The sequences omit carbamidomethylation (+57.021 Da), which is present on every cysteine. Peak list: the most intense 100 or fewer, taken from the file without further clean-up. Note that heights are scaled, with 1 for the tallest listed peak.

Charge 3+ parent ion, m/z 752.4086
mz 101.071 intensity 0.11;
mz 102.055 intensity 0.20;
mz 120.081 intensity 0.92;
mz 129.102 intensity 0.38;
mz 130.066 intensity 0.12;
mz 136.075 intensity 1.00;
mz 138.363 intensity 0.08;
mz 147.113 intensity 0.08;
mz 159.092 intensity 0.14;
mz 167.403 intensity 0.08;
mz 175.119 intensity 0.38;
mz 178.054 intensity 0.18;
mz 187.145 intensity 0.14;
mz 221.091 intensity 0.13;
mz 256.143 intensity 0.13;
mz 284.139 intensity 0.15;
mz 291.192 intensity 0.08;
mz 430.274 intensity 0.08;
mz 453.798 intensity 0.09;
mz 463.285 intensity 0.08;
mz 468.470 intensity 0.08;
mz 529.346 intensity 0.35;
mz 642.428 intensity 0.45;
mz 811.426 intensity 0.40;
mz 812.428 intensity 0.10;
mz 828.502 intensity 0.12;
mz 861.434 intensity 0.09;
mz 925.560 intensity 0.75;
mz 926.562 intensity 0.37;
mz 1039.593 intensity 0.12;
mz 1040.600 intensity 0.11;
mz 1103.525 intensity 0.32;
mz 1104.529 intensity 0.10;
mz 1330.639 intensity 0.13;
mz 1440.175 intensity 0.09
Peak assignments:
175.119  y1 +R
430.274  y4 +ALA
529.346  y5 +V
642.428  y6 +L
828.502  y7 +W
925.560  y8 +P
463.285  y8(2+)
1039.593  y9 +N
811.426  b8
1103.525  b10 +YE
1330.639  b12 +LN
284.139  b5-NH3(2+)
221.091  internal GY
102.055  Imm-E
136.075  Imm-Y
159.092  Imm-W
812.428  b8 M+1
926.562  y8 M+1
1040.600  y9 M+1
1104.529  b10 M+1
First choice: CGLRPAVGYELNPWLVALAR 0.90
PTMs: only the fixed ones
Formula: C103H163N29O26S
Matched intensity: 67%
Backbone bonds with an ion: 9 of 19
Species: Homo sapiens
Stretches of unproven order: C1-G8, Y9-E10, A17-A19

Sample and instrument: The sample was prepared from Homo sapiens. Conditions of this sample: material: colon tissue; method: LC-MS/MS, Q Exactive HF. Cleaved with trypsin. The technique used to fragment the peptides was HCD.